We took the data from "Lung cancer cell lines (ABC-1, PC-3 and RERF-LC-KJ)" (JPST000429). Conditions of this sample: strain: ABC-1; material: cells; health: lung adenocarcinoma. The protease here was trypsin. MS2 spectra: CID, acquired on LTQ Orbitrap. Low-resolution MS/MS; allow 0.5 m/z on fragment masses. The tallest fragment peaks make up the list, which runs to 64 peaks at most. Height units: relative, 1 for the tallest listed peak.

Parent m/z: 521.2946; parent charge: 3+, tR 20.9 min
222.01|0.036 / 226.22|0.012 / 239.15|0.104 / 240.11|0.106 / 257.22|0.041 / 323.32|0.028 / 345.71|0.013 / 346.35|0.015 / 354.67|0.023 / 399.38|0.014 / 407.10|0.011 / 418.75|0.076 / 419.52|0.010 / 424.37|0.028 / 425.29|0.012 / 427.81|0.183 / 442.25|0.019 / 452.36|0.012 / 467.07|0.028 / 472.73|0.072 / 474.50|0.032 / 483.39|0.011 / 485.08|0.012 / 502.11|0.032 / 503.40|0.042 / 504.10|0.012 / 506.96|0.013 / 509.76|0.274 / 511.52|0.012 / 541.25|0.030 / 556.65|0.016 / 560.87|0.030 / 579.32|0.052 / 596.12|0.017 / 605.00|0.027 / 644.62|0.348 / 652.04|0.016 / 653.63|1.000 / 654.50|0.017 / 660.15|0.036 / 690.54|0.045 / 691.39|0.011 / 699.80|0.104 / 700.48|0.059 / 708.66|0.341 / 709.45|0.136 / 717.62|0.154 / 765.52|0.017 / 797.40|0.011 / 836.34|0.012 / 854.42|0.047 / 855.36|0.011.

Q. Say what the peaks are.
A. 502.11 = y5 | 660.15 = y7 +SA | 854.42 = y9 +PP | 427.81 = y9 2+ | 605.00 = y13 2+ | 653.63 = y14 2+ +P | 717.62 = y15 2+ +K | 257.22 = b3 +AGK | 579.32 = b7 | 354.67 = b8 2+ +E | 418.75 = y9-H2O 2+ | 239.15 = b3-H2O | 240.11 = b3-NH3 | 708.66 = y15-H2O 2+ or b8 | 855.36 = y9 isotope

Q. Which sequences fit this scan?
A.
1) AGKPPGAEPPSAAAKGR, probability 0.90